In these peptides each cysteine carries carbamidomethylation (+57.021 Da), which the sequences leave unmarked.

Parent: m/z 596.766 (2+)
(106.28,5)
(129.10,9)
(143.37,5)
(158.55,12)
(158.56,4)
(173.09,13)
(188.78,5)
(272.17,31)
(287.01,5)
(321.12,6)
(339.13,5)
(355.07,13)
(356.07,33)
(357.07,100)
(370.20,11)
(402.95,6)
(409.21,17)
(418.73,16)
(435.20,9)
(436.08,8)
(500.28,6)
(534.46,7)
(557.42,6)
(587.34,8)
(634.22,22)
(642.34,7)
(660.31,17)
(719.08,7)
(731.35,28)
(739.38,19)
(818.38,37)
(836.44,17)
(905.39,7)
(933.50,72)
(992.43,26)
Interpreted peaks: y2 = 272.17, y4 = 500.28, y5 = 660.31, y6 = 731.35, y7 = 818.38, y9 = 992.43, a2 = 173.09
Sequences that fit:
  EASSSACDLPR | 99%
Cleavages seen: 6 of 10
Species: Homo sapiens
Order not shown by the fragments: E1-A2, D8-L9, P10-R11

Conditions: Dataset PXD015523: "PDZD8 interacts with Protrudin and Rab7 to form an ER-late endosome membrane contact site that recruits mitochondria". The material is from Homo sapiens. Sample conditions: strain: HCT116; material: cells; treatment: DSP crosslinking; extract: immunoprecipitation, on-bead tryptic digest. Protease: trypsin. Measured on Q Exactive Plus. Charge deconvolution was applied to those fragments whose charge was readable.